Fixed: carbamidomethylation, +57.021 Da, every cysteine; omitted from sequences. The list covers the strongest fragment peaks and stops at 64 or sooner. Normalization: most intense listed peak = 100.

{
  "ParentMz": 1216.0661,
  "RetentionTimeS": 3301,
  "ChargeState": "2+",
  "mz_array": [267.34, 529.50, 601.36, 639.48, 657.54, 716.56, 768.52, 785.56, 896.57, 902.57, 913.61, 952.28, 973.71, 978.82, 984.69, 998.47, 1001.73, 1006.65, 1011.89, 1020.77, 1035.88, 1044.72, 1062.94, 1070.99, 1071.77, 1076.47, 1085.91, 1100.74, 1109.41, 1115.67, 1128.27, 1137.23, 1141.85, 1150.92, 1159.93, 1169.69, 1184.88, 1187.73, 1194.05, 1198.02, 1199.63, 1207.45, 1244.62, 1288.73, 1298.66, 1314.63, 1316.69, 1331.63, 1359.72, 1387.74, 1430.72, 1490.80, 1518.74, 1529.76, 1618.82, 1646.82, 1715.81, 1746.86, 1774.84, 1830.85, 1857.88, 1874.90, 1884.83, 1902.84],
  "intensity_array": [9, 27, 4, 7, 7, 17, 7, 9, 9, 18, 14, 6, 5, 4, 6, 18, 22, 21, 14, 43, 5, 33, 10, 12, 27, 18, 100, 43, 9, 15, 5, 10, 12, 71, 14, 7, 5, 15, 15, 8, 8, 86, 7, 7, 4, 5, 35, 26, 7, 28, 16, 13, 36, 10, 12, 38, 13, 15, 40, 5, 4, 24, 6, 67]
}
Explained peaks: {"529.50": "y4+", "601.36": "b5+", "639.48": "y5-H2O+", "716.56": "b6+", "768.52": "y6-NH3+", "785.56": "y6+", "896.57": "y7-NH3+", "902.57": "b8+", "913.61": "y7+", "952.28": "b17++", "973.71": "a9+", "984.69": "b9-NH3+", "1001.73": "b9+", "1020.77": "b18++", "1044.72": "y8+ or y18++", "1100.74": "b10+", "1109.41": "y19++", "1115.67": "y9+", "1150.92": "b20++", "1169.69": "b11-H2O+", "1187.73": "b11+", "1207.45": "parent-H2O++", "1244.62": "y10+", "1288.73": "a12+", "1298.66": "b12-H2O+", "1314.63": "y11-NH3+", "1316.69": "b12+", "1331.63": "y11+", "1359.72": "a13+", "1387.74": "b13+", "1430.72": "y12+", "1490.80": "a14+", "1518.74": "b14+", "1529.76": "y13+", "1618.82": "a15+", "1646.82": "b15+", "1715.81": "y15+", "1746.86": "a16+", "1774.84": "b16+", "1830.85": "y16+", "1874.90": "a17+", "1884.83": "b17-H2O+", "1902.84": "b17+"}
Sequence: TIETRDGEVVSEAMQQQHEML (confident)
Theoretical neutral mass: 2430.1155 Da
Precursor error: +0.9 ppm
Explained intensity: 73%
Cleavages seen: 15 of 20
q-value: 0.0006
Taxon: Pogona vitticeps
Stretches of unproven order: T1-I2, E3-R5, G7-E8, E19-M20

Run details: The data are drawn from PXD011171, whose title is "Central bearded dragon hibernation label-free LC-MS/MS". Sample source (organism): Pogona vitticeps. Proteins were digested with trypsin. Recorded on Orbitrap Fusion Lumos. Low-resolution MS/MS; allow 0.5 m/z on fragment masses.